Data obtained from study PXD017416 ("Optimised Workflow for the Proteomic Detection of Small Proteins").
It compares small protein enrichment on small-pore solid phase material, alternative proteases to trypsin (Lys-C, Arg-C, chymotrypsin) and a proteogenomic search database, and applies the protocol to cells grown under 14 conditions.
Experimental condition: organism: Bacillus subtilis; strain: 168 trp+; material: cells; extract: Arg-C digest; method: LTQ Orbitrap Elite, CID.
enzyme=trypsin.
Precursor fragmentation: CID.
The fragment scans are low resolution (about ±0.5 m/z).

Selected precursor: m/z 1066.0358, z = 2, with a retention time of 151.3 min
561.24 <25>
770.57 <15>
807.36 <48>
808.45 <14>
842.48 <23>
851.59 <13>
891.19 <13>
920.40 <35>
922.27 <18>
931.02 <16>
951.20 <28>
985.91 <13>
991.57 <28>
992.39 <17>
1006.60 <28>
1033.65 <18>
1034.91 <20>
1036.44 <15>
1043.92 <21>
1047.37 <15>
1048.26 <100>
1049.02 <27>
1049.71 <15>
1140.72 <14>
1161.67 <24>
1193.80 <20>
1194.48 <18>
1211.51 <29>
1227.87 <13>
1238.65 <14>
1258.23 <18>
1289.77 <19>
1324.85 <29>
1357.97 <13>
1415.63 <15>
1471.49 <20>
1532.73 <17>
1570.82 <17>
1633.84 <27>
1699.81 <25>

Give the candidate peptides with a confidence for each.
DPATITNEQLGALFVEEQR [near certain]

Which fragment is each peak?
y4: 561.24
y6: 807.36
y6 isotope: 808.45
b8: 842.48
y7: 920.40
y17-H2O++: 951.20
y8: 991.57
y8 isotope: 992.39
y9: 1048.26
b11: 1140.72
y10: 1161.67
b12-NH3: 1194.48
b12: 1211.51
y11: 1289.77
b13: 1324.85
y13: 1532.73
b15: 1570.82
y14: 1633.84
b16: 1699.81

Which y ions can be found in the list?
y4, y6, y7, y8, y9, y10, y11, y13 and y14.

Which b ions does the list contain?
b8, b11, b12, b13, b15 and b16.

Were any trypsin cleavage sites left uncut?
No missed sites.

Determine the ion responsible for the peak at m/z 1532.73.
m/z 1532.73 is labelled y13, which refers to the last 13 residues (NEQLGALFVEEQR), charge 1+.